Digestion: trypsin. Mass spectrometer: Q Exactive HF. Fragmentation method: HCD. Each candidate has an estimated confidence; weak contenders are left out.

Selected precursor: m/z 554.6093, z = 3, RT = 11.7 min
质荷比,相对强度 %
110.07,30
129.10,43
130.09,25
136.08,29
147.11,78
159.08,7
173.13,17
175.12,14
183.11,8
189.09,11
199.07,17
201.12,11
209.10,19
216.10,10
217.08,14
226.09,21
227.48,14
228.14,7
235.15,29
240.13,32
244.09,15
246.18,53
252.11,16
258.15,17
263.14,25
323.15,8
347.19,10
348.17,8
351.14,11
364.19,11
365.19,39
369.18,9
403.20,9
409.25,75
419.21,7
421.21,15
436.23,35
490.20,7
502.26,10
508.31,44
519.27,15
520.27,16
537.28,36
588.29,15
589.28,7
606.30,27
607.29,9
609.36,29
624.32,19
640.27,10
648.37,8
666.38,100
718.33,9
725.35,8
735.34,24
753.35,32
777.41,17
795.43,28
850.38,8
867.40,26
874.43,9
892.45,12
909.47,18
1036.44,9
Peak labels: y1 at 147.11 | y2 at 246.18 | y3 at 409.25 | y4 at 508.31 | y5 at 609.36 | y6 at 666.38 | y7 at 795.43 | y8 at 909.47 | b2 at 228.14 | b3 at 365.19 | b4 at 436.23 | b5 at 537.28 | b6 at 624.32 | b7 at 753.35 | b8 at 867.40 | y1-H2O at 129.10 | y1-NH3 at 130.09 | y7-H2O at 777.41 | y8-NH3 at 892.45 | b3-H2O at 347.19 | b3-NH3 at 348.17 | b4-NH3 at 419.21 | b5-H2O at 519.27 | b6-H2O at 606.30 | b7-H2O at 735.34 | b8-NH3 at 850.38 | b10-NH3 at 1036.44 | int. GT at 159.08 | int. TV-CO at 173.13 | int. TV-H2O at 183.11 | int. TS at 189.09 | int. SE-H2O at 199.07 | int. TV at 201.12 | int. HA at 209.10 | int. EN-CO at 216.10 | int. SE at 217.08 | int. EN-H2O at 226.09 | int. VY-CO at 235.15 | int. GTV-H2O at 240.13 | int. EN at 244.09 | int. NH at 252.11 | int. GTV at 258.15 | int. VY at 263.14 | int. NHA at 323.15 | int. TVY at 364.19 | int. GTVY at 421.21 | Imm-H at 110.07 | Imm-Y at 136.08
Top hit: LNHATSENEGTVYVK
How sure: 0.99
Could also be: none
Molecular formula: C71H112N20O26 | Precursor error: +0.2 ppm | Share of listed intensity explained: 88% | Measured neutral mass: 1660.806 Da | Order taken from the database: L1-N2